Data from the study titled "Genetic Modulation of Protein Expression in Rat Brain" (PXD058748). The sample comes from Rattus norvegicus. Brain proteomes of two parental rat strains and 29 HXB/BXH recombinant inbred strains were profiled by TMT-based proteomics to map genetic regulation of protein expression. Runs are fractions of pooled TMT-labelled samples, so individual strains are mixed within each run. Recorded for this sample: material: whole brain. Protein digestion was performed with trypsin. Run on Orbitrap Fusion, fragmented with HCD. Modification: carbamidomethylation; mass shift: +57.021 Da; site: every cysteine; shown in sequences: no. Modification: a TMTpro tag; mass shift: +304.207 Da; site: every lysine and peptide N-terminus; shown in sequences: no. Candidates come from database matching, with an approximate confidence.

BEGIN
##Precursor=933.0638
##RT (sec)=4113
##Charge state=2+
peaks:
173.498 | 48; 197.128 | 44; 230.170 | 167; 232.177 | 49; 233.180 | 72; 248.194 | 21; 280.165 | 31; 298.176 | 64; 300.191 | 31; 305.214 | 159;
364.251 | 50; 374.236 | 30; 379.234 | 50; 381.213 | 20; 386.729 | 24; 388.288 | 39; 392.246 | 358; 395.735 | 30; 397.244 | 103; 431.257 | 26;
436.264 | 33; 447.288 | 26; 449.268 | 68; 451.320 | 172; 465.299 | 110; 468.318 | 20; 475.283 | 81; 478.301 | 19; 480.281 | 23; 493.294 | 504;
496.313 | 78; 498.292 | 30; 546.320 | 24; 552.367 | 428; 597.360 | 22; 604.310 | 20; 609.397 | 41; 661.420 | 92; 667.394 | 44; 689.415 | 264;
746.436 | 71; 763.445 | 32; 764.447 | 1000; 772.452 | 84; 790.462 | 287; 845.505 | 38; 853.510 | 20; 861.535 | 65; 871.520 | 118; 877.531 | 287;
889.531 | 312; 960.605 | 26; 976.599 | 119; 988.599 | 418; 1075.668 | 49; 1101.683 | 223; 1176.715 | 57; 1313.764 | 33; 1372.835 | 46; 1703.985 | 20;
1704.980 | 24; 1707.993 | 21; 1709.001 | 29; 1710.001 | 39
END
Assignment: STPVTVVLPDTK
Reliability: confident, 99%
Error: -1.9 ppm
Bond coverage: 10 of 11
From protein: 116 kDa U5 small nuclear ribonucleoprotein component (Eftud2, F1LM66)
Observed mass: 1864.113 Da
Stretches of unproven order: P3-V4
Explained peaks:
451.32: y1
552.37: y2
667.39: y3
764.45: y4
877.53: y5
976.60: y6
1075.67: y7
1176.72: y8
1372.84: y10
392.25: b1
493.29: b2
689.42: b4
790.46: b5
889.53: b6
988.60: b7
1101.68: b8
1313.76: b10
746.44: y4-H2O
475.28: b2-H2O
772.45: b5-H2O
871.52: b6-H2O
364.25: a1
465.30: a2
661.42: a4
861.54: a6
960.61: a7
197.13: internal PV
280.17: internal TPV-H2O
298.18: internal TPV
300.19: internal VTV
397.24: internal PVTV
496.31: internal PVTVV
609.40: internal PVTVVL
305.21: cleaved tag